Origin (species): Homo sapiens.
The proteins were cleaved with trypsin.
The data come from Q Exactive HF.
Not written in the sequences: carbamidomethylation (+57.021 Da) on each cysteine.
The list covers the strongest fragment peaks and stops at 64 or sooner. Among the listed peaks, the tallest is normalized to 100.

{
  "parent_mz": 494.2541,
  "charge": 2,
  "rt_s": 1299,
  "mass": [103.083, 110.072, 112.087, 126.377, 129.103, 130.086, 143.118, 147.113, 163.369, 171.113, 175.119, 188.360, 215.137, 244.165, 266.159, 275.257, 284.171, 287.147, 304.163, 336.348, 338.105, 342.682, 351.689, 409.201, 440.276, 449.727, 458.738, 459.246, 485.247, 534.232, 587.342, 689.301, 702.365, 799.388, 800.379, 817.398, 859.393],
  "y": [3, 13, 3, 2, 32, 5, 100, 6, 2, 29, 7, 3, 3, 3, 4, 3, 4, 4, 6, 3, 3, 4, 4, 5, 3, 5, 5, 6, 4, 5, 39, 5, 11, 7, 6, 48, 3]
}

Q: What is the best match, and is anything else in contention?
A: AVDDFRHK [99%]

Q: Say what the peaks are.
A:
* 110.072 = imm. H
* 112.087 = imm. R-17
* 129.103 = y1-18
* 130.086 = y1-17
* 143.118 = a2
* 147.113 = y1
* 171.113 = b2
* 284.171 = y2
* 342.682 = y5-18^2
* 351.689 = y5^2
* 409.201 = y6^2
* 440.276 = y3
* 449.727 = y7-18^2
* 458.738 = y7^2
* 485.247 = precursor-18^2
* 534.232 = DDFR internal
* 587.342 = y4
* 702.365 = y5
* 799.388 = y6-18
* 800.379 = y6-17
* 817.398 = y6